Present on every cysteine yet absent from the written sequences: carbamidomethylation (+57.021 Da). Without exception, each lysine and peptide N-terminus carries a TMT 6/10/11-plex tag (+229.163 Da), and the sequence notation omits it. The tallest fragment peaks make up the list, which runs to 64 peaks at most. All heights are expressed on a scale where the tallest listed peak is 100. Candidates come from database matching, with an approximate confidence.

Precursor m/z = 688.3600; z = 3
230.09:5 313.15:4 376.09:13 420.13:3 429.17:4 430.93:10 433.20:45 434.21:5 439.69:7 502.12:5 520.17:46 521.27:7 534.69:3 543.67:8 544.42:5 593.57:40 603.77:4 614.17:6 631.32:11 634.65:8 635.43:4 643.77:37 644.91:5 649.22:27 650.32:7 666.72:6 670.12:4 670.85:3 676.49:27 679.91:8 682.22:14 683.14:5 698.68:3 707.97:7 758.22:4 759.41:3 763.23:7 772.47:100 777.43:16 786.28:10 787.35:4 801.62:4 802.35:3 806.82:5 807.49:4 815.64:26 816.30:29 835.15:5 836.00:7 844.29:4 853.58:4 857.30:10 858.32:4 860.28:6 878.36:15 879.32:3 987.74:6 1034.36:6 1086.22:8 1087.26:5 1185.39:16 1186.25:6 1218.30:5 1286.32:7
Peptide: PSAEATAGGDVTQESGK
Est. probability: 99%
PTMs: only the fixed ones
Theoretical neutral mass: 2062.0584 Da
Share of listed intensity explained: 71%
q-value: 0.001
Observed mass: 2062.058 Da
Fragment ions:
230.09 5 unknown
313.15 4 unknown
376.09 13 y1
420.13 3 unknown
429.17 4 unknown
430.93 10 unknown
433.20 45 y2
434.21 5 y2 isotope
439.69 7 y6(2+)
502.12 5 y3-H2O
520.17 46 y3
521.27 7 y3 isotope
534.69 3 b10-H2O(2+)
543.67 8 b10(2+)
544.42 5 unknown
593.57 40 b11(2+)
603.77 4 y10(2+)
614.17 6 b4
631.32 11 unknown
634.65 8 b12-H2O(2+)
635.43 4 unknown
643.77 37 b12(2+)
644.91 5 unknown
649.22 27 y4
650.32 7 y4 isotope
666.72 6 unknown
670.12 4 unknown
670.85 3 unknown
676.49 27 unknown
679.91 8 unknown
682.22 14 prec-H2O(3+)
683.14 5 unknown
698.68 3 b13-H2O(2+)
707.97 7 unknown
758.22 4 unknown
759.41 3 unknown
763.23 7 b14-H2O(2+)
772.47 100 b14(2+)
777.43 16 y5
786.28 10 b6
787.35 4 b6 isotope
801.62 4 unknown
802.35 3 unknown
806.82 5 b15-H2O(2+)
807.49 4 unknown
815.64 26 b15(2+)
816.30 29 unknown
835.15 5 unknown
836.00 7 unknown
844.29 4 b16(2+)
853.58 4 unknown
857.30 10 b7
858.32 4 b7 isotope
860.28 6 unknown
878.36 15 y6
879.32 3 y6 isotope
987.74 6 unknown
1034.36 6 unknown
1086.22 8 unknown
1087.26 5 unknown
1185.39 16 b11
1186.25 6 b11 isotope
1218.30 5 unknown
1286.32 7 unknown

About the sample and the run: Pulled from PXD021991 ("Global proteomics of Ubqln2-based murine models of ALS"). Species in the dataset: Homo sapiens and Mus musculus. The enzyme used for digestion was trypsin. Dissociation method: CID. Fragment masses are of low resolution, good to about 0.5 m/z.